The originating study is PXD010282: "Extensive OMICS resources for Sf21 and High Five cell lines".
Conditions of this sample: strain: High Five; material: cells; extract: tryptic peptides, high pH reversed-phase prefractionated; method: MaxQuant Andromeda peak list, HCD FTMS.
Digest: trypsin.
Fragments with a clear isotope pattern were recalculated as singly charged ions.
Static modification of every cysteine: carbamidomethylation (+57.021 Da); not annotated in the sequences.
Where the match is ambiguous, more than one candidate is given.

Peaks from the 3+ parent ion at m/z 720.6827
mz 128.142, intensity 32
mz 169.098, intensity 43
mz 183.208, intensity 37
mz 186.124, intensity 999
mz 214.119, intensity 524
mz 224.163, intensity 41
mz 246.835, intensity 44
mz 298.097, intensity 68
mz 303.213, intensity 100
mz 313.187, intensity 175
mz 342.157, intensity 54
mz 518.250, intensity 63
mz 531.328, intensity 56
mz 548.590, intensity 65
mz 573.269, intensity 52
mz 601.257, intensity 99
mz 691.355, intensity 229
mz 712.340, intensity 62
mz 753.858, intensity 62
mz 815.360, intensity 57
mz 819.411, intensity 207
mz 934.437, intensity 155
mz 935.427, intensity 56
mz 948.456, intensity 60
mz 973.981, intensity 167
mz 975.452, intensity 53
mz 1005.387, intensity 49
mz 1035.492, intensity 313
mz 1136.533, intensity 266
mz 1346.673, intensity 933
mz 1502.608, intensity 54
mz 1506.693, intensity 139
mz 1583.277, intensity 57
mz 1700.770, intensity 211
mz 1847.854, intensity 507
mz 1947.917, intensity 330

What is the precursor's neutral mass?
2159.026 Da, which is the difference m/z − 1.00728 multiplied by 3.

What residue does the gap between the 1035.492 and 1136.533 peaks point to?
A difference of 101.041 is observed; it matches threonine (T), residue mass 101.048.

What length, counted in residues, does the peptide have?
It contains 18 residues.

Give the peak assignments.
  303.213 y2+
  531.328 y4+
  691.355 y5+
  819.411 y6+
  934.437 y7+
  1035.492 y8+
  518.250 y8++
  1136.533 y9+
  1346.673 y11+
  1506.693 y12+
  753.858 y12++
  1700.770 y14+
  1847.854 y15+
  973.981 y16++
  214.119 b2+
  313.187 b3+
  815.360 b14++
  186.124 a2+
  298.097 internal HC
  342.157 internal FGH

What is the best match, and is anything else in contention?
1. NVVFGHCPLTTDQCIDRK (confidence 0.99)

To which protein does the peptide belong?
Protein crumbs (LOC113494059, A0A7E5VIH6, Trichoplusia ni), residues 195 to 212.